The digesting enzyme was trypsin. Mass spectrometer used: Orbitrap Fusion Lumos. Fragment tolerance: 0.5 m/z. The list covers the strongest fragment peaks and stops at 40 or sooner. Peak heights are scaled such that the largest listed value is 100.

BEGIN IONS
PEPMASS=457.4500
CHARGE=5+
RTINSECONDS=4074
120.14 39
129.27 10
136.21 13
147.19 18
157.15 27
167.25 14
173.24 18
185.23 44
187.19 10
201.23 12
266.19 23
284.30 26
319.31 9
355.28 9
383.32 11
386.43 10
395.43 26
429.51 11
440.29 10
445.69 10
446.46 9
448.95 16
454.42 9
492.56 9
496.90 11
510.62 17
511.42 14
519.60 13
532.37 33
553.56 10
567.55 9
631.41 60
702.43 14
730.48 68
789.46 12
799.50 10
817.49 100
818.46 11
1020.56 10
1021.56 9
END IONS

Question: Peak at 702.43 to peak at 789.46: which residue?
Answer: They sit 87.03 apart, and that matches serine (S) (residue mass 87.03).

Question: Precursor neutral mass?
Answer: The calculation (m/z − 1.00728) × 5 returns 2282.214 Da.

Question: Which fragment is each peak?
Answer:
120.14	imm. F
136.21	imm. Y
147.19	y1
173.24	a2
201.23	b2
383.32	y3-NH3 or a4
395.43	y8++
429.51	b8++
440.29	y4-NH3
519.60	y10++
567.55	b10++
702.43	y7
789.46	y8
1020.56	b9 or b19++

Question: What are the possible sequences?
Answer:
- LSLPHHTAYIIFTSGSTGRPK	secure, 99%